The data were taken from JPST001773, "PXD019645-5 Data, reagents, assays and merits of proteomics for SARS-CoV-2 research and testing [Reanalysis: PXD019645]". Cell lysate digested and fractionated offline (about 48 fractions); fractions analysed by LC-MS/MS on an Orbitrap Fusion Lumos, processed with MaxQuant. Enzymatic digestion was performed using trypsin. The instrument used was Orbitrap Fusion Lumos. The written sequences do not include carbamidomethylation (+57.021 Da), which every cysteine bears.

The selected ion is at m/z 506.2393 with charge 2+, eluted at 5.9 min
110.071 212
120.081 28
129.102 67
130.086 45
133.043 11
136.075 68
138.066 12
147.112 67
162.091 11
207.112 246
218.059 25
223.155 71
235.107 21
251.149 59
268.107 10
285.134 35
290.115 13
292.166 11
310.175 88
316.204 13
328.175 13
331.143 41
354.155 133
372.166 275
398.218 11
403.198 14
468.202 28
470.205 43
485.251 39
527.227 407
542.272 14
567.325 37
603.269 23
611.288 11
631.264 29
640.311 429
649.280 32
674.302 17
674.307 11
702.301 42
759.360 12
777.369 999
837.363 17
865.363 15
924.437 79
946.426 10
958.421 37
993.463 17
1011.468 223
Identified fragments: immonium H 110.07, immonium F 120.08, y1-H2O 129.10, y1-NH3 130.09, immonium C(cam) 133.04, immonium Y 136.08, y1 147.11, a2 207.11, internal GC 218.06, internal HI-CO 223.16, b2 235.11, internal HI 251.15, internal FH 285.13, y2-H2O 292.17, y2 310.18, internal IGC 331.14, b3-H2O 354.16, b3 372.17, internal FHI 398.22, internal HIGC 468.20, y3 470.21, b4 485.25, y4 527.23, b5 542.27, y5 640.31, a6 674.31, b6 702.30, y6 777.37, b7 865.36, y7 924.44, p 1011.47
Call: SFHIGCYK
Match confidence: 0.99
Calculated mass: 1010.4644 Da
Mass error: -0.3 ppm
Observed mass: 1010.464 Da
Order taken from the database: none